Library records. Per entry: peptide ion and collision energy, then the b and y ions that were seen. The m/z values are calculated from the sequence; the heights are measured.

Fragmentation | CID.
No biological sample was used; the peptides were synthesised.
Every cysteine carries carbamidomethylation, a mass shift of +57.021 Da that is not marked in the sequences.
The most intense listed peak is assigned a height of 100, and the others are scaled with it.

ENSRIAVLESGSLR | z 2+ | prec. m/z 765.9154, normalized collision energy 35
```
> 288.20 Th, 2 = y(2)
> 375.24 Th, 1 = y(3)
> 432.26 Th, 3 = y(4)
> 442.25 Th, 1 = b(8)++
> 487.23 Th, 11 = b(4)
> 506.77 Th, 2 = b(9)++
> 519.29 Th, 69 = y(5)
> 522.81 Th, 2 = y(10)++
> 600.31 Th, 7 = b(5)
> 644.37 Th, 11 = y(12)++
> 648.33 Th, 15 = y(6)
> 671.35 Th, 6 = b(6)
> 701.39 Th, 100 = y(13)++
> 761.42 Th, 6 = y(7)
> 770.42 Th, 5 = b(7)
> 860.48 Th, 17 = y(8)
> 883.50 Th, 17 = b(8)
> 931.52 Th, 38 = y(9)
> 1012.54 Th, 50 = b(9)
> 1044.60 Th, 33 = y(10)
> 1099.57 Th, 5 = b(10)
> 1156.60 Th, 4 = b(11)
> 1243.63 Th, 7 = b(12)
> 1356.71 Th, 11 = b(13)
```

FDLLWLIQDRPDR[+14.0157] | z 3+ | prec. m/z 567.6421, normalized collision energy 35
```
> 263.10 Th, 12 = b(2)
> 336.67 Th, 3 = y(5)++
> 376.19 Th, 21 = b(3)
> 401.21 Th, 11 = y(3)
> 457.25 Th, 24 = y(7)++
> 489.27 Th, 20 = b(4)
> 513.79 Th, 34 = y(8)++
> 557.32 Th, 2 = y(4)
> 606.83 Th, 100 = y(9)++
> 650.86 Th, 2 = b(10)++
> 663.37 Th, 28 = y(10)++
> 675.35 Th, 8 = b(5)
> 719.91 Th, 59 = y(11)++
> 777.43 Th, 9 = y(12)++
> 788.43 Th, 6 = b(6)
> 901.52 Th, 2 = b(7)
```

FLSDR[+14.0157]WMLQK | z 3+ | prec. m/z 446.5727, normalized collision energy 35
```
> 261.16 Th, 7 = b(2)
> 438.25 Th, 2 = y(6)++
> 495.76 Th, 1 = y(7)++
> 539.28 Th, 100 = y(8)++
> 595.82 Th, 7 = y(9)++
> 596.30 Th, 6 = b(9)++
```

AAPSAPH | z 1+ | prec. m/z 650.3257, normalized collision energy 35
```
> 253.13 Th, 63 = y(2)
> 324.17 Th, 4 = y(3)
> 398.20 Th, 5 = b(5)
> 411.20 Th, 1 = y(4)
> 495.26 Th, 6 = b(6)
> 508.25 Th, 100 = y(5)
```

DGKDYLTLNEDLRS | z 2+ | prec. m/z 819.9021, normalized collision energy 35
```
> 262.15 Th, 3 = y(2)
> 301.15 Th, 4 = b(3)
> 375.24 Th, 53 = y(3)
> 416.18 Th, 18 = b(4)
> 490.26 Th, 9 = y(4)
> 579.24 Th, 16 = b(5)
> 619.30 Th, 11 = y(5)
> 692.33 Th, 38 = b(6)
> 733.35 Th, 58 = y(6)
> 762.39 Th, 87 = y(13)++
> 767.38 Th, 47 = b(13)++
> 793.37 Th, 10 = b(7)
> 846.43 Th, 42 = y(7)
> 906.46 Th, 17 = b(8)
> 947.48 Th, 100 = y(8)
> 1020.50 Th, 5 = b(9)
> 1060.56 Th, 48 = y(9)
> 1149.54 Th, 13 = b(10)
> 1223.63 Th, 38 = y(10)
> 1264.57 Th, 52 = b(11)
> 1338.65 Th, 34 = y(11)
> 1377.65 Th, 3 = b(12)
```

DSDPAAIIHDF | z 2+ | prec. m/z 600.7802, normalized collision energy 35
```
> 203.07 Th, 3 = b(2)
> 281.11 Th, 4 = y(2)
> 318.09 Th, 11 = b(3)
> 415.15 Th, 3 = b(4)
> 418.17 Th, 48 = y(3)
> 442.24 Th, 56 = y(8)++
> 486.18 Th, 16 = b(5)
> 499.75 Th, 23 = y(9)++
> 518.24 Th, 5 = b(10)++
> 531.26 Th, 100 = y(4)
> 543.27 Th, 4 = y(10)++
> 557.22 Th, 46 = b(6)
> 644.34 Th, 46 = y(5)
> 670.30 Th, 97 = b(7)
> 715.38 Th, 16 = y(6)
> 783.39 Th, 48 = b(8)
> 786.41 Th, 6 = y(7)
> 883.47 Th, 60 = y(8)
> 920.45 Th, 6 = b(9)
> 998.49 Th, 10 = y(9)
> 1035.47 Th, 3 = b(10)
```

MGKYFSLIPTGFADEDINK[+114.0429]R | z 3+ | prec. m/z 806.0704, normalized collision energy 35
```
> 314.15 Th, 1 = b(5)++
> 317.16 Th, 2 = b(3)
> 357.67 Th, 3 = b(6)++
> 380.21 Th, 1 = y(5)++
> 417.26 Th, 3 = y(2)
> 444.73 Th, 2 = y(6)++
> 480.23 Th, 7 = b(4)
> 502.24 Th, 3 = y(7)++
> 531.30 Th, 13 = y(3)
> 537.76 Th, 3 = y(8)++
> 598.31 Th, 1 = b(11)++
> 611.30 Th, 4 = y(9)++
> 627.30 Th, 9 = b(5)
> 639.81 Th, 5 = y(10)++
> 644.38 Th, 9 = y(4)
> 671.85 Th, 5 = b(12)++
> 690.33 Th, 4 = y(11)++
> 707.37 Th, 2 = b(13)++
> 714.33 Th, 4 = b(6)
> 738.86 Th, 100 = y(12)++
> 759.41 Th, 14 = y(5)
> 764.88 Th, 4 = b(14)++
> 795.40 Th, 14 = y(13)++
> 827.41 Th, 11 = b(7)
> 829.40 Th, 3 = b(15)++
> 851.94 Th, 4 = y(14)++
> 886.91 Th, 3 = b(16)++
> 888.45 Th, 10 = y(6)
> 895.46 Th, 13 = y(15)++
> 940.50 Th, 56 = b(8)
> 943.46 Th, 2 = b(17)++
> 968.99 Th, 15 = y(16)++
> 1000.48 Th, 2 = b(18)++
> 1003.48 Th, 17 = y(7)
> 1037.55 Th, 1 = b(9)
> 1050.52 Th, 12 = y(17)++
> 1074.52 Th, 10 = y(8)
> 1114.57 Th, 1 = y(18)++
> 1121.55 Th, 4 = b(19)++
> 1138.60 Th, 2 = b(10)
> 1143.08 Th, 3 = y(19)++
> 1195.62 Th, 1 = b(11)
> 1221.59 Th, 2 = y(9)
> 1278.61 Th, 3 = y(10)
> 1342.69 Th, 2 = b(12)
> 1379.66 Th, 1 = y(11)
> 1476.71 Th, 8 = y(12)
```

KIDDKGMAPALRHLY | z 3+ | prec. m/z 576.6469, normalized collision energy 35
```
> 182.08 Th, 16 = y(1)
> 236.62 Th, 2 = b(4)++
> 242.19 Th, 9 = b(2)
> 295.17 Th, 9 = y(2)
> 329.18 Th, 1 = b(6)++
> 351.21 Th, 2 = y(5)++
> 357.21 Th, 8 = b(3)
> 386.73 Th, 2 = y(6)++
> 394.70 Th, 2 = b(7)++
> 430.22 Th, 14 = b(8)++
> 432.22 Th, 4 = y(3)
> 435.25 Th, 70 = y(7)++
> 470.77 Th, 14 = y(8)++
> 472.24 Th, 37 = b(4)
> 478.75 Th, 16 = b(9)++
> 514.27 Th, 7 = b(10)++
> 536.29 Th, 3 = y(9)++
> 564.80 Th, 25 = y(10)++
> 570.81 Th, 19 = b(11)++
> 588.33 Th, 6 = y(4)
> 600.34 Th, 7 = b(5)
> 628.85 Th, 33 = y(11)++
> 648.86 Th, 6 = b(12)++
> 657.36 Th, 2 = b(6)
> 686.36 Th, 30 = y(12)++
> 701.41 Th, 14 = y(5)
> 717.39 Th, 50 = b(13)++
> 743.88 Th, 68 = y(13)++
> 772.45 Th, 12 = y(6)
> 773.93 Th, 35 = b(14)++
> 788.40 Th, 6 = b(7)
> 800.42 Th, 100 = y(14)++
> 859.43 Th, 19 = b(8)
> 869.50 Th, 43 = y(7)
> 940.54 Th, 5 = y(8)
> 1128.60 Th, 1 = y(10)
```